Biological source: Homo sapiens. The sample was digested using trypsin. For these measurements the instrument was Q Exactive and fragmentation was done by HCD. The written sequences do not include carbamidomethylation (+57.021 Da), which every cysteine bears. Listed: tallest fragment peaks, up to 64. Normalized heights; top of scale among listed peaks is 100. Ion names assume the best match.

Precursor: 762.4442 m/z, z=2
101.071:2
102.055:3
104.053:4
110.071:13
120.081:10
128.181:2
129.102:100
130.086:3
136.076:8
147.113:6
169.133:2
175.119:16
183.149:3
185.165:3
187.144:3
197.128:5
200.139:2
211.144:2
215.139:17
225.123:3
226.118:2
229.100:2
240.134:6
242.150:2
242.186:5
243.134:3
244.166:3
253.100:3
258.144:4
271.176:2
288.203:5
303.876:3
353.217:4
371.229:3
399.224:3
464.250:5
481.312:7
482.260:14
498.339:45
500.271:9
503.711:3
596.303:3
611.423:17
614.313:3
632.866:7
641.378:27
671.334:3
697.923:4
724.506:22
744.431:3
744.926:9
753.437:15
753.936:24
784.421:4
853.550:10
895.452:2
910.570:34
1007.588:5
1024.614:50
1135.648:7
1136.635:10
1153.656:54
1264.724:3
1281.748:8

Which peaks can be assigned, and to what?
175.12 (y1 +R), 288.20 (y2 +L), 498.34 (y4 +PI), 611.42 (y5 +L), 724.51 (y6 +L), 853.55 (y7 +E), 910.57 (y8 +G), 1024.61 (y9 +N), 1153.66 (y10 +E), 1281.75 (y11 +K), 641.38 (y11++), 697.92 (y12++ +L), 243.13 (b2 +EL), 371.23 (b3 +K), 500.27 (b4 +E), 614.31 (b5 +N), 671.33 (b6 +G), 271.18 (y2-NH3), 481.31 (y4-NH3), 1007.59 (y9-NH3), 1135.65 (y10-H2O), 1136.64 (y10-NH3), 1264.72 (y11-NH3), 632.87 (y11-NH3++), 225.12 (b2-H2O), 353.22 (b3-H2O), 482.26 (b4-H2O), 596.30 (b5-H2O), 895.45 (b8-H2O), 102.06 (a1), 215.14 (a2), 753.44 (precursor-H2O++), 753.94 (precursor-NH3++), 183.15 (int LP-CO), 211.14 (int LP), 240.13 (int KE-H2O), 242.19 (int LK), 258.14 (int KE)

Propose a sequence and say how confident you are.
ELKENGELLPILR
Chance of being right: 99%

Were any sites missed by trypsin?
Missed sites: 1, after K3.

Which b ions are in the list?
b2, b3, b4, b5 and b6.

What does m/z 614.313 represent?
m/z 614.313 is due to b5, that is, the first 5 residues (ELKEN), charge 1+.

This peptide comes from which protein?
Glutaredoxin-3 (GLRX3, O76003), residues 320 to 332.